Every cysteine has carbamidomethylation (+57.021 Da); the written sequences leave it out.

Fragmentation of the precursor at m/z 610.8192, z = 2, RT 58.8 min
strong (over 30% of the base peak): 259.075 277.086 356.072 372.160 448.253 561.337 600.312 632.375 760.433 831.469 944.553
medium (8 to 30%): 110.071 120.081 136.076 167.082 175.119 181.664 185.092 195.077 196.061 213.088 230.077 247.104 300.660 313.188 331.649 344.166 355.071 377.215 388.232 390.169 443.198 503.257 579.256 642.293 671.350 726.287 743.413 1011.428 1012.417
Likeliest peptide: EM(ox)LAQAIATTR
Confidence: firm, 99%
PTMs: oxidation on M2
Formula: C50H89N15O18S
Calculated mass: 1219.6231 Da
Cleavages seen: 8 of 10
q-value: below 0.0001
From protein: Possible lipoprotein LprO (lprO, O07423)
Protein positions: 49-59
Taxon: Mycobacterium tuberculosis
Observed mass: 1219.624 Da
Order not fixed by the main ion series: E1-M2
Assigned peaks:
175.12 y1
377.22 y3
448.25 y4
561.34 y5
632.38 y6
760.43 y7
831.47 y8
944.55 y9
277.09 b2
390.17 b3
743.41 y7-NH3
213.09 b2-CH4SO
259.08 b2-H2O
372.16 b3-H2O
443.20 b4-H2O
642.29 b6-H2O
313.19 internal-LAQ

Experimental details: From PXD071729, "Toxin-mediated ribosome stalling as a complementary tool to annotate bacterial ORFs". The origin of the sample is Mycobacterium tuberculosis H37Rv. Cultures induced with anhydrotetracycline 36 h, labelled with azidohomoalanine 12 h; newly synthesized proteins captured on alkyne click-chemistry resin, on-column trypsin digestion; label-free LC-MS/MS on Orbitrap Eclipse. Proteolysis: trypsin. Mass spectrometer: Orbitrap Eclipse.